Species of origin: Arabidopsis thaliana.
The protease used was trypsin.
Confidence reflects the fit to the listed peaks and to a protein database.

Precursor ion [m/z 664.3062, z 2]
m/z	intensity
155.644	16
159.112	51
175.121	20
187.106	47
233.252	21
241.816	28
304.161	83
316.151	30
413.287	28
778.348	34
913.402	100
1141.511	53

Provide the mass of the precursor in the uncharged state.
The calculation (m/z − 1.00728) × 2 returns 1326.598 Da.

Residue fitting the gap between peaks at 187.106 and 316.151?
The spacing comes out at 129.045. That corresponds to glutamate (E), residue mass 129.043.

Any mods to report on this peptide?
Negative.

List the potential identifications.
{"SVEVEEHVDER": "fairly high, 90%"}

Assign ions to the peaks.
913.402 = y7, 304.161 = y2, 1141.511 = y9, 159.112 = a2, 187.106 = b2, 316.151 = b3, 175.121 = y1

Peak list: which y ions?
y1, y2, y7 and y9.

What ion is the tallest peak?
Ion y7 is the peak at m/z 913.402: the last 7 residues (EEHVDER), charge 1+.

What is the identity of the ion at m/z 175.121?
m/z 175.121 is y1: the last residue (R), charge 1+.

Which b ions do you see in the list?
b2 and b3.